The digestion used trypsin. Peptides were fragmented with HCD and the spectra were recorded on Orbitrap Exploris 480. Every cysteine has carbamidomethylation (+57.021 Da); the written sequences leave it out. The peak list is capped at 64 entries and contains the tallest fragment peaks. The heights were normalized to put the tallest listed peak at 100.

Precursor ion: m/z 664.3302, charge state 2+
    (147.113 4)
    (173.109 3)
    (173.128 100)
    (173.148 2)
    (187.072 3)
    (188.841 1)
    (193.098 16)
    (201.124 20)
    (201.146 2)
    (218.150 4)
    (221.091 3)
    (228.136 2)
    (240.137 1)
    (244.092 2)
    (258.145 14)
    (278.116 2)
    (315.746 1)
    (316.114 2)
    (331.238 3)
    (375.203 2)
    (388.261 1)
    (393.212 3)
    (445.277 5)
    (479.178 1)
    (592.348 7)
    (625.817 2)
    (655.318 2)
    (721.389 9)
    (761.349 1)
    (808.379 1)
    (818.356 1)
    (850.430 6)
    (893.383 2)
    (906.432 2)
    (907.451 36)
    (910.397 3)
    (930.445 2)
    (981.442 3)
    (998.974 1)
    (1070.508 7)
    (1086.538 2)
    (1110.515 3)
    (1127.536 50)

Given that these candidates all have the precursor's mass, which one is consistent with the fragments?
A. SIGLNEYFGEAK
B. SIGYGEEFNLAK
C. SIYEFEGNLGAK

Answer: B, SIGYGEEFNLAK. For the b and y ions, the match counts are 7 for A, 13 for B and 6 for C.

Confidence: confident
Ions assigned: y1 = 147.113, a2 = 173.128, int(GE) = 187.072, int(GY-CO) = 193.098, b2 = 201.124, y2 = 218.150, int(GY) = 221.091, int(NL) = 228.136, b3-H2O = 240.137, b3 = 258.145, int(GYG) = 278.116, int(GEE) = 316.114, y3 = 331.238, int(FNL) = 375.203, y4 = 445.277, int(YGEE) = 479.178, y5 = 592.348, y6 = 721.389, y7 = 850.430, y8 = 907.451, y9 = 1070.508, b10 = 1110.515, y10 = 1127.536